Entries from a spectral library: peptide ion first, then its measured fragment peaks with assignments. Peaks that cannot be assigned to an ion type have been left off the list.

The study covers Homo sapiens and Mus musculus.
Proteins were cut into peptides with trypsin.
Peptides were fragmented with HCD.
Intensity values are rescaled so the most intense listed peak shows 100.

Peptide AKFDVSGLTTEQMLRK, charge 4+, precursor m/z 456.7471
• 120.080 , 82 immonium F
• 129.102 , 99 y1-18
• 130.086 , 33 y1-17
• 143.118 , 52 internal GL-28
• 147.112 , 30 y1
• 171.113 , 18 internal GL
• 175.106 , 10 internal TT-28
• 185.091 , 29 internal TT-18
• 200.139 , 27 b2
• 203.103 , 17 internal TT
• 215.139 , 12 internal LT
• 235.109 , 10 internal FD-28
• 263.104 , 23 internal FD
• 303.213 , 18 y2
• 329.196 , 11 b3-18
• 393.719 , 19 y6-18^2+
• 402.723 , 15 y6^2+
• 416.298 , 11 y3
• 453.247 , 43 y7^2+
• 462.235 , 52 b4
• 494.764 , 9 y8-18^2+
• 503.771 , 100 y8^2+
• 547.336 , 24 y4
• 560.310 , 19 y9^2+
• 561.304 , 31 b5
• 579.820 , 16 y10-18^2+
• 588.825 , 46 y10^2+
• 632.342 , 31 y11^2+
• 675.397 , 47 y5
• 705.355 , 27 b7
• 804.438 , 58 y6
• 905.488 , 47 y7
• 1006.538 , 32 y8
ID confidence: 0.99